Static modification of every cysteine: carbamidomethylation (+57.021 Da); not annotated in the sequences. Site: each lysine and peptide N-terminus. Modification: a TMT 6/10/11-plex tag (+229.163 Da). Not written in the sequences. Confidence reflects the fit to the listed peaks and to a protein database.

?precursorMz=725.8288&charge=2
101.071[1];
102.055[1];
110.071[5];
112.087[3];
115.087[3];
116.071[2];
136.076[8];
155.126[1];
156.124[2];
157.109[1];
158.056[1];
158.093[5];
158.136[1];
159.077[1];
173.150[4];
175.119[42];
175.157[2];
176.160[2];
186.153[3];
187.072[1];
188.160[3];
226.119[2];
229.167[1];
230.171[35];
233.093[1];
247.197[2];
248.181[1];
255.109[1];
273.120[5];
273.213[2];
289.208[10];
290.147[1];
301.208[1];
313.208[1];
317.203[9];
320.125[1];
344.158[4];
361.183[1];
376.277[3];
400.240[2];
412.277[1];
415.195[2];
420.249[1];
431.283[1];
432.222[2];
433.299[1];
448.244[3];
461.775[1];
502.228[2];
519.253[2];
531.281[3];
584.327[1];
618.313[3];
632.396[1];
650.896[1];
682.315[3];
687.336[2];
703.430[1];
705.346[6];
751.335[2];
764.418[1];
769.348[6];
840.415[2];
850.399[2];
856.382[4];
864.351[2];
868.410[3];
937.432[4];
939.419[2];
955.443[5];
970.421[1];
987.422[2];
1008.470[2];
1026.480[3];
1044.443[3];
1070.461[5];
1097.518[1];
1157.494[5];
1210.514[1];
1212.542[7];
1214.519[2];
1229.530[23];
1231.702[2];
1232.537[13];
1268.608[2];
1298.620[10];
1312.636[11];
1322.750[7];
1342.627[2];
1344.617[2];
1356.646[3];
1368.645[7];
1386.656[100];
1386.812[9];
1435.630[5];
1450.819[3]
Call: SMM[+15.9949]SSYSAADR, probability 60%; SM[+15.9949]MSSYSAADR, probability 35%
The fragments leave the site open.
Peak labels (first sequence): 175.119 [y1]; 230.171 [cleaved tag]; 289.208 [a1]; 317.203 [b1]; 136.076 [imm. Y]; 1212.542 [b10-CH4SO]; 705.346 [b5-CH4SO]; 769.348 [b5]; 158.093 [y1-NH3]; 1070.461 [y10-CH4SO]; 955.443 [b7-CH4SO]; 273.120 [y2-NH3]; 856.382 [y8]; 344.158 [y3-NH3]; 531.281 [b3-CH4SO]; 112.087 [imm. R-NH3]; 682.315 [b4]; 448.244 [b2]; 618.313 [b4-CH4SO]; 868.410 [b6-CH4SO]; 1026.480 [b8-CH4SO]; 432.222 [y4]; 939.419 [y9-CH4SO]; 519.253 [y5]; 502.228 [y5-NH3]; 751.335 [b5-H2O]; 415.195 [y4-NH3]; 1097.518 [b9-CH4SO]; 157.109 [y1-H2O]; 420.249 [a2]; 361.183 [y3]; 290.147 [y2]

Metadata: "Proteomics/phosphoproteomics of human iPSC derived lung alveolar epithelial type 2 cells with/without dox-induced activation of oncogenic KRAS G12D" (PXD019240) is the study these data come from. Sampled organism(s): Homo sapiens. Recorded for this sample: strain: iPSC line with NKX2-1 GFP and SFTPC tdTomato reporters; material: iPSC-derived alveolar epithelial type 2 cells; genotype: doxycycline-inducible KRAS G12D in AAVS1; extract: whole proteome; tmt mix: doxycycline vs vehicle. Peptides were produced with trypsin as the protease. The instrument used was Q Exactive HF-X. Where isotope peaks gave a fragment's charge, it was converted to its singly charged m/z.